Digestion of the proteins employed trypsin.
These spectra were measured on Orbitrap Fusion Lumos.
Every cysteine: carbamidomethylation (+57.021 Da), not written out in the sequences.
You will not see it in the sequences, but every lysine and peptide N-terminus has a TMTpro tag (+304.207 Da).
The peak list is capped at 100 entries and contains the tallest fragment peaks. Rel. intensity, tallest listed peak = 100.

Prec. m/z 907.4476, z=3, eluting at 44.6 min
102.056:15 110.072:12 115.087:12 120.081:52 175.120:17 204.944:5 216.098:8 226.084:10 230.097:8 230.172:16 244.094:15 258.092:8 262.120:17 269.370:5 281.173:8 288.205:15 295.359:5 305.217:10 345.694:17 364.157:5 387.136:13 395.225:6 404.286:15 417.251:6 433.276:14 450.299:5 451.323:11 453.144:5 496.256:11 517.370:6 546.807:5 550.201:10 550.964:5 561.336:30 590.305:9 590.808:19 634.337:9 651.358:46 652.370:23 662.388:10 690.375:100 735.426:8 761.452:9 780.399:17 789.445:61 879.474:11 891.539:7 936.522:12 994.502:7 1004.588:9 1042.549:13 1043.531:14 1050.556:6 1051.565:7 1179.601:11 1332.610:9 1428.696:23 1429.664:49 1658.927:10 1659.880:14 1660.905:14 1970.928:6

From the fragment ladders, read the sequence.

With a charge of 3+, the precursor at m/z 907.4476 amounts to 2719.321 Da as a neutral molecule.

y ions, from the C-terminus, starting at water plus a proton (19.018):
y1 175.120: +156.102 = R
y2 288.205: +113.085 = L/I
y3 417.251: +129.046 = E
y5 651.358: +234.107 = a gap (could be A + Y, or F + S, or H + P, in either order)
y6 780.399: +129.041 = E
y7 879.474: +99.075 = V
y8 1042.549: +163.075 = Y
Remaining mass between the last y ion and MH+: 1677.78 = a gap, not read here

From the N-terminus, the b series, with one proton (1.007) as its origin:
b(n) 433.276: +432.269 = a gap (could be Q, or A + G, after taking off the terminal +304.21, in either order)
b(n) 561.336: +128.060 = Q
b(n) 690.375: +129.039 = E
b(n) 789.445: +99.070 = V
b(n) 936.522: +147.077 = F
b(n) 1050.556: +114.034 = N
b(n) 1179.601: +129.045 = E

From b 1179.601, y 1042.549 and the neutral mass: 499.19 = a gap, not read here

That gives <gap 432.269>QEVFNE<gap 499.19>YVE<gap 234.107>ELR; these steps do not settle the rest. Any L could be I.

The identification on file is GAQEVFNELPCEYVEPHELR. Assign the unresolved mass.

[TMTpro]-GA accounts for the 432.269 gap (calc. 432.266).
LPC[Carbamidomethyl]E accounts for the 499.19 gap (calc. 499.210).
PH accounts for the 234.107 gap (calc. 234.112).
Its calculated mass is 2719.324 Da, and the precursor gives 2719.321.

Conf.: probable
Fragment matches:
ion	m/z
b4	690.375
b5	789.445
F immonium	120.081
y5	651.358
b3	561.336
y6	780.399
y1	175.120
FN internal	262.120
y2	288.205
E immonium	102.056
NE internal	244.094
b2	433.276
PCE internal	387.136
y8	1042.549
b6	936.522
H immonium	110.072
b8	1179.601
y7	879.474
tag ion	305.217
NE-H2O internal	226.084
PCEY internal	550.201
y5-NH3	634.337
a5	761.452
PC-CO internal	230.097
NE-CO internal	216.098
PC internal	258.092
b7 iso1	1051.565
b7	1050.556
y3	417.251
CEY internal	453.144